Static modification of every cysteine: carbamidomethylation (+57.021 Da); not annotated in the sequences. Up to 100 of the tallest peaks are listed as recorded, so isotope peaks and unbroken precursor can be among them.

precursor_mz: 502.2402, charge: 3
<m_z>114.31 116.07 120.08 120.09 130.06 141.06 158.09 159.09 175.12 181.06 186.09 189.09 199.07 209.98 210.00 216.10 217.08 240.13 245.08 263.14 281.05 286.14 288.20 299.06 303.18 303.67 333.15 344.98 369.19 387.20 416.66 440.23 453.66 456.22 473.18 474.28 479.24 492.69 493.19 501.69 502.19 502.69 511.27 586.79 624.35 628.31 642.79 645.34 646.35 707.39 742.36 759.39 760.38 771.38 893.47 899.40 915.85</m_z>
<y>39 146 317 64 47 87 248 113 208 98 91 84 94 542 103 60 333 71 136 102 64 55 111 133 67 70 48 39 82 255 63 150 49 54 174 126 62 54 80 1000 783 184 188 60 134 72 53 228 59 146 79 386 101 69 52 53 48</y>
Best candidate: NAFTNWM[Oxidation]IAHQR (99%)
Mods: oxidation on M7
Chemical formula: C66H97N21O18S
Bond coverage: 8 of 11
Measured neutral mass: 1503.699 Da
Residues the ladder does not order: N1-A2, T4-N5, W6-M7
Peak labels: imm. F 120.08, a2 158.09, imm. W 159.09, y1 175.12, b2 186.09, y2 303.18, b3 333.15, y3 440.23, y7²⁺ 479.24, y4 511.27, y5 624.35, y6-CH4SO 707.39, y7-CH4SO 893.47

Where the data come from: The sample analysed here came from Dictyostelium discoideum. Sample conditions: material: culture supernatant (secretome); treatment: starvation; time: 6 h; medium: phosphate buffer-sorbitol with 100 µM CaCl2. The digest was prepared with trypsin. Data acquired on Q Exactive.